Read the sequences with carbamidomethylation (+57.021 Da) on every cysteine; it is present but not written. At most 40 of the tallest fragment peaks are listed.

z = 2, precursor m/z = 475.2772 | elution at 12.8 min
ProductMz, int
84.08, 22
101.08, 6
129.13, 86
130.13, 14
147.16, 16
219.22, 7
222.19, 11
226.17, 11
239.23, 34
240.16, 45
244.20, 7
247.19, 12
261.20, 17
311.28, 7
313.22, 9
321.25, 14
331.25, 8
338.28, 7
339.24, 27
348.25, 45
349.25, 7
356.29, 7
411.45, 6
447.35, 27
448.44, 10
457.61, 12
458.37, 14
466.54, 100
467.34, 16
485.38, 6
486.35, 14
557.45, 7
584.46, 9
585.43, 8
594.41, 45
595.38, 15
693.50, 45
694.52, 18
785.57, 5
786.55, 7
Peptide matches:
1. QKVFVSNK - 0.99
Mods: none
Calculated monoisotopic mass: 948.5393 Da
Mass error: +0.6 ppm
Explained intensity: 78%
Backbone bonds with an ion: 7 of 7
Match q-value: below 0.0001
Organism: Toxoplasma gondii
Measured neutral mass: 948.540 Da
Stretches of unproven order: none
Ion assignments: 147.16: y1, 261.20: y2, 348.25: y3, 447.35: y4, 594.41: y5, 693.50: y6, 411.45: y7++, 356.29: b3, 129.13: y1-H2O, 244.20: y2-NH3, 331.25: y3-NH3, 239.23: b2-H2O, 240.16: b2-NH3, 338.28: b3-H2O, 339.24: b3-NH3, 485.38: b4-H2O, 486.35: b4-NH3, 584.46: b5-H2O, 785.57: b7-H2O, 786.55: b7-NH3, 101.08: a1, 466.54: parent-H2O++, 448.44: y4 iso1, 595.38: y5 iso1, 694.52: y6 iso1

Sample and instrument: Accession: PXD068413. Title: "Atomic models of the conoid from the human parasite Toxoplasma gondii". In terms of species, the sample is from Toxoplasma gondii. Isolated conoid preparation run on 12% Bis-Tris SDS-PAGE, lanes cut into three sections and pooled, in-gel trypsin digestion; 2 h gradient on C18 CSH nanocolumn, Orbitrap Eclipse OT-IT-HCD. Protease used: trypsin. Measurements were performed with Orbitrap Eclipse as the instrument. Fragments were measured at unit resolution, so match them within 0.5 m/z.